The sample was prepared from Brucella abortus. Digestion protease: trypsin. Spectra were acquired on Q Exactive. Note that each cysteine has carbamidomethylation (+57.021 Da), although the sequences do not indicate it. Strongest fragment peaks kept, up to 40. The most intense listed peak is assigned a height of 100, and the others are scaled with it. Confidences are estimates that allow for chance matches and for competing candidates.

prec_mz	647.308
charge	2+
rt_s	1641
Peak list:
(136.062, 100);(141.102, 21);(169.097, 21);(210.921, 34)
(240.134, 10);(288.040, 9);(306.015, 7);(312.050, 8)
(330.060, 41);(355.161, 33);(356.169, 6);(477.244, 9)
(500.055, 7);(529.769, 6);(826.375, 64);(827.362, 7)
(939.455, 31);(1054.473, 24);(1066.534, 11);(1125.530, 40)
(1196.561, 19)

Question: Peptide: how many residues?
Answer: Number of residues: 13.

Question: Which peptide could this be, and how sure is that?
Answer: {"PAADLGYEGGTSR": "99%"}

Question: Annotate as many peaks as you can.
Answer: {"141.102": "a2", "169.097": "b2", "240.134": "b3", "355.161": "b4", "477.244": "y5", "826.375": "y8", "939.455": "y9", "1054.473": "y10", "1125.530": "y11", "1196.561": "y12"}

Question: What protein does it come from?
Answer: Uncharacterized protein (BruAb2_0404, Q578V1), residues 117 to 129.

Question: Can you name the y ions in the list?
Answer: y5, y8, y9, y10, y11 and y12.

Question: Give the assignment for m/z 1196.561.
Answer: Assignment for m/z 1196.561: y12, i.e. the last 12 residues (AADLGYEGGTSR), charge 1+.

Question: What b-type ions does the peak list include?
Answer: b2, b3 and b4.